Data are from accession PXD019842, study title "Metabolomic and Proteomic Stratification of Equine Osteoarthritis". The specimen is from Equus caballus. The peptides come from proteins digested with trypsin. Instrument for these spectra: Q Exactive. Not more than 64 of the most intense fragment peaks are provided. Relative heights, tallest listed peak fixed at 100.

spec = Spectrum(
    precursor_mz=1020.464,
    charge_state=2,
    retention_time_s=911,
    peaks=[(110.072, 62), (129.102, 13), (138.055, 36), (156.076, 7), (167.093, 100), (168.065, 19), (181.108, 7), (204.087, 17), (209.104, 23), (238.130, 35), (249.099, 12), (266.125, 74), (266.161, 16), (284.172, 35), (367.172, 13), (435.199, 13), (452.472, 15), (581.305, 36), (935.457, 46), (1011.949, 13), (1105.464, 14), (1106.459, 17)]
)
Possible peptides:
  H(+57.02)ATKDDNEHPQEPAEHK - doubtful, 20%
  (+57.02)-HATKDDNEHPQEPAEHK - doubtful, 15%
Fragment annotation for the first candidate: 110.072 immonium H, 129.102 y1-H2O, 167.093 a1, 238.130 a2, 266.125 b2, 266.161 y2-H2O, 284.172 y2, 367.172 b3, 435.199 PAEH internal, 581.305 y5, 935.457 y8, 1011.949 precursor-NH3^2+, 1105.464 b9, 1106.459 b9 13C